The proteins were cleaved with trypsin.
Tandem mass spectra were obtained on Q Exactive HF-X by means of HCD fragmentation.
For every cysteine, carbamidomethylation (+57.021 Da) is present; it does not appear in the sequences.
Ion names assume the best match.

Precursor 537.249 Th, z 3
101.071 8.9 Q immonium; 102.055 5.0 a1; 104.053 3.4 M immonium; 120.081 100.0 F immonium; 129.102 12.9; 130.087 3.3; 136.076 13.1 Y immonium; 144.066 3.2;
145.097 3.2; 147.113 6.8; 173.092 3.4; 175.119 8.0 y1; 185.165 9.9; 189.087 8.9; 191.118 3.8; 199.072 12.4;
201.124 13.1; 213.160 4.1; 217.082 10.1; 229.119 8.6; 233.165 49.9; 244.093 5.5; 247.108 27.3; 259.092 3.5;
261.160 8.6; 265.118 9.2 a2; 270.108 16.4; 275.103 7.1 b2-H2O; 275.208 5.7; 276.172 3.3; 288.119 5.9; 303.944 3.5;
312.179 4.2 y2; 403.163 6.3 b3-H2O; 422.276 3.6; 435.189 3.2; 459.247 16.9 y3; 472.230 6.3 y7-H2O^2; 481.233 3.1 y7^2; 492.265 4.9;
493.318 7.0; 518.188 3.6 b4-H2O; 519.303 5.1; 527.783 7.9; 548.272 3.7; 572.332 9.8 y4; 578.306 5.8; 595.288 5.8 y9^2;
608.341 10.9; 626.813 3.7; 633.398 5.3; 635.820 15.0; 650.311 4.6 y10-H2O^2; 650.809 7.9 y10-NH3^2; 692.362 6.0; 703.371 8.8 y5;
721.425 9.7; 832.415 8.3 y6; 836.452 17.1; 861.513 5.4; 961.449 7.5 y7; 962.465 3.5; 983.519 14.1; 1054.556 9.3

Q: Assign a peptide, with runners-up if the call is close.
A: EYQDIEEMIFHR
Chance of being right: 99%
Other contenders: nothing close

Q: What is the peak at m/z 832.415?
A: The signal at m/z 832.415 is annotated y6: the last 6 residues (EMIFHR), charge 1+.

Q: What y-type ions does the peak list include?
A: y1, y2, y3, y4, y5, y6, y7 and y9.

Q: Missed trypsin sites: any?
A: None present.

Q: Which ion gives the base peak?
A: Ion: F immonium. m/z: 120.081. Corresponds to the immonium ion of phenylalanine.